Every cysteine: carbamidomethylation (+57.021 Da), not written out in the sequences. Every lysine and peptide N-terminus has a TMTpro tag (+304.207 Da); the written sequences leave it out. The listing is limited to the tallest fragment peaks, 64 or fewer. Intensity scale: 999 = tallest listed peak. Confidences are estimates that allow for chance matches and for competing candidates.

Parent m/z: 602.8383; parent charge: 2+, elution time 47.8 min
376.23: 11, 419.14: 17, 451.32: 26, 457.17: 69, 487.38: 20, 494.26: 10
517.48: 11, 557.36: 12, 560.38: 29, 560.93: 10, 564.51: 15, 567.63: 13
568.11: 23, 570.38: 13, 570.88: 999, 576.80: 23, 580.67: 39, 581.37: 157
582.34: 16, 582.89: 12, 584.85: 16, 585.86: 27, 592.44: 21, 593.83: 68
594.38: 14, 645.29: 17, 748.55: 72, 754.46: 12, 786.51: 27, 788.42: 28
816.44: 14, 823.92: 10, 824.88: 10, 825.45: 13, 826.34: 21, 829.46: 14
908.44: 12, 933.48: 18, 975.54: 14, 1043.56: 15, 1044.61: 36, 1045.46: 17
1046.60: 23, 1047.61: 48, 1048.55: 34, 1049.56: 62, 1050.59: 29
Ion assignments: b3+ = 560.38, b5+ = 786.51, prec-H2O++ = 593.83
Potential peptides: {"AALPEM[Oxidation]PR": "strong, 90%"}
Molecular formula: C46[13C]7H90N12[15N]2O15S | Calculated mass: 1203.6606 Da | Matched intensity: 6% | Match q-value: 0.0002 | Observed mass: 1203.662 Da | Residues whose order the peaks leave open: A1-L3, P4-E5, M6-R8

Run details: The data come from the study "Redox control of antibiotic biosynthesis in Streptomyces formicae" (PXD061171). The material is from Streptomyces formicae. The sample: material: whole-cell biomass; medium: SFM agar; time: 5 days growth. Digestion: trypsin. MS instrument: Orbitrap Eclipse | fragmentation: CID. Fragment m/z values are accurate only to about 0.5.